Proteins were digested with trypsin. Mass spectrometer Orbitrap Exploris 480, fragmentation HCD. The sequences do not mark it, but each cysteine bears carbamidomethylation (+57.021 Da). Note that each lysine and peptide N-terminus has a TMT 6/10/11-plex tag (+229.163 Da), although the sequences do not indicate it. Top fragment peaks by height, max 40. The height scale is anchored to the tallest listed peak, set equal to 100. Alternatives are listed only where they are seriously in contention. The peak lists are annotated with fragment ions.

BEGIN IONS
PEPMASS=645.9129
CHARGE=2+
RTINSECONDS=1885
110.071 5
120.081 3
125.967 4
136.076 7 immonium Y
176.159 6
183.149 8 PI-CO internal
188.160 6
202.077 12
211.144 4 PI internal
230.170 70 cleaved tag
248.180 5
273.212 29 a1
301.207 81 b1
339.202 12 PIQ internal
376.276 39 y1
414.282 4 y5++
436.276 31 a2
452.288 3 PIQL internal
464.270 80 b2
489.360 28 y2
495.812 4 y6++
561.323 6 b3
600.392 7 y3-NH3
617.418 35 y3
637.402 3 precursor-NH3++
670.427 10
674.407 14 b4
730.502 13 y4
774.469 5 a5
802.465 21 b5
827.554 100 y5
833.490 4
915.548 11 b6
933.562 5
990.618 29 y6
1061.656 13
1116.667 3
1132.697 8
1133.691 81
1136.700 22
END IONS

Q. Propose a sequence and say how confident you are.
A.
* AYPIQLK 99%

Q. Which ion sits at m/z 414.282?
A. The ion y5++ accounts for m/z 414.282: the last 5 residues (PIQLK), charge 2+.

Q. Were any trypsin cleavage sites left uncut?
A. Missed sites: 0.

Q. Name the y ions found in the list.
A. y1, y2, y3, y4, y5 and y6.